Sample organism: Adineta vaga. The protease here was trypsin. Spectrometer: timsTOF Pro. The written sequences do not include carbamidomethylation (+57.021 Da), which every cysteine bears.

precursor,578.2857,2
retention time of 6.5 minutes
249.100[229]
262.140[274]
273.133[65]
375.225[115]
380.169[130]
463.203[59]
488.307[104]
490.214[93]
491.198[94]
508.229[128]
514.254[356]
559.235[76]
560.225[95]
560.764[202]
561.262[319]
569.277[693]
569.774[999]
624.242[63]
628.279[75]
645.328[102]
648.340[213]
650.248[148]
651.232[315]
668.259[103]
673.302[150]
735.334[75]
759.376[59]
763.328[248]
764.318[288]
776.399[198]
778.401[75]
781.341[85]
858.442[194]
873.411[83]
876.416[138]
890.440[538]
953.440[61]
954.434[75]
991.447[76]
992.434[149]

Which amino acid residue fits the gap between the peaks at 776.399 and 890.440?
The gap equals 114.041 and corresponds to asparagine (N), which has a residue mass of 114.043.

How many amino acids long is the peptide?
9 residues long.

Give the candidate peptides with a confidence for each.
QHNQCLLDK
Conf.: high, 99%

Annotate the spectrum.
569.774 parent-NH3++, 569.277 parent-H2O++, 890.440 y7+, 514.254 y8++, 651.232 b5-NH3+, 764.318 b6-NH3+, 262.140 y2+, 763.328 b6-H2O+, 249.100 b2-NH3+, 648.340 y5+, 776.399 y6+, 992.434 b8-NH3+, 650.248 b5-H2O+, 876.416 b7-H2O+, 380.169 b3+, 508.229 b4+, 375.225 y3+, 488.307 y4+, 668.259 b5+, 491.198 b4-NH3+, 490.214 b4-H2O+, 781.341 b6+, 873.411 y7-NH3+, 991.447 b8-H2O+, 759.376 y6-NH3+

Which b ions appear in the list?
b3, b4, b5 and b6.